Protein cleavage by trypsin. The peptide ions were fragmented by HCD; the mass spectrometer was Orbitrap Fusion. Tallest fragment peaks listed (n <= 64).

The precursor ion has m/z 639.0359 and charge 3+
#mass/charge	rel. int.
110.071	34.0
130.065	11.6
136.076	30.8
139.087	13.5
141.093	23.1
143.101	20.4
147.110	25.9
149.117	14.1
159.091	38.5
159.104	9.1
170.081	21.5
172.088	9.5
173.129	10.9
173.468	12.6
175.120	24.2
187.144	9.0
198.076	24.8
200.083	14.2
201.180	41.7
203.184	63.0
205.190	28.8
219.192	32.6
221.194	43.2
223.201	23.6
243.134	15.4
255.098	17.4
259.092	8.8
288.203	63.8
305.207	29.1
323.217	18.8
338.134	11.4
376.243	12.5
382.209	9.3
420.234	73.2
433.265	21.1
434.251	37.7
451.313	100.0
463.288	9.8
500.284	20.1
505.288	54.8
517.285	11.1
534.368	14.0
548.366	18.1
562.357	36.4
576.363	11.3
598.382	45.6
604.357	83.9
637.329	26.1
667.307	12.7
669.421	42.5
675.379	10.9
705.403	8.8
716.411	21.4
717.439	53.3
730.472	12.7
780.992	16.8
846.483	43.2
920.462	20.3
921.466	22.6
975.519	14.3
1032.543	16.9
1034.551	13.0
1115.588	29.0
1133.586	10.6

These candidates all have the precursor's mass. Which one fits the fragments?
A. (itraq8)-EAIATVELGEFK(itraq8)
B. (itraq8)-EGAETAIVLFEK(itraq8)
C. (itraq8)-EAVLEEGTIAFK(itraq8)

Pick C, (itraq8)-EAVLEEGTIAFK(itraq8).

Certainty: very high, 99%
Peaks accounted for: 451.313 [y1]; 604.357 [b3]; 505.288 [b2]; 717.439 [b4]; 598.382 [y2]; 846.483 [b5]; 669.421 [y3]; 434.251 [b1]; 1115.588 [b8-18]; 1032.543 [b7]; 975.519 [b6]; 576.363 [a3]; 1133.586 [b8]